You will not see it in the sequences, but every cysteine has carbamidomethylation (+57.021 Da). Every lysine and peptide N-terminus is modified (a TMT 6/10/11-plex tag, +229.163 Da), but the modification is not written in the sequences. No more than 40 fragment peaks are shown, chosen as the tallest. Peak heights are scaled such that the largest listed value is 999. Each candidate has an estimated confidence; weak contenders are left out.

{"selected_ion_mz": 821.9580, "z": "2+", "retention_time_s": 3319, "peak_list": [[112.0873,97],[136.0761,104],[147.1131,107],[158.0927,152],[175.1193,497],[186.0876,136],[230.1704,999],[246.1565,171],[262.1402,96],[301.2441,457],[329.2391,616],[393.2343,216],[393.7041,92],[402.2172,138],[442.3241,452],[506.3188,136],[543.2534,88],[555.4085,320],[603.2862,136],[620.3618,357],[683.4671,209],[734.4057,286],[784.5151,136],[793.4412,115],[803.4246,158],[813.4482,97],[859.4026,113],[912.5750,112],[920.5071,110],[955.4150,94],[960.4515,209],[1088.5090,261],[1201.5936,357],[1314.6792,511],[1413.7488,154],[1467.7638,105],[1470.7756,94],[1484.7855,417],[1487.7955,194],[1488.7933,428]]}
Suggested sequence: VLLQTQQGQGGER (99%)
Molecular formula: C66[13C]4H120N21[15N]O23 | Calculated monoisotopic mass: 1641.9001 Da | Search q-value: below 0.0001 | Protein match: Congested-like trachea protein (colt, Q9VQG4) | Precursor neutral mass: 1641.901 Da
Labelled peaks: 112.0873 = imm(R-NH3), 158.0927 = y1-NH3, 175.1193 = y1, 186.0876 = QG internal, 230.1704 = intact tag, 301.2441 = a1, 329.2391 = b1, 442.3241 = b2, 555.4085 = b3, 603.2862 = y6, 683.4671 = b4, 784.5151 = b5, 813.4482 = precursor-NH3++, 859.4026 = y8, 912.5750 = b6, 960.4515 = y9, 1088.5090 = y10, 1201.5936 = y11, 1314.6792 = y12

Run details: Sample source (organism): Drosophila melanogaster. The sample was digested using trypsin. Which fragmentation method? HCD.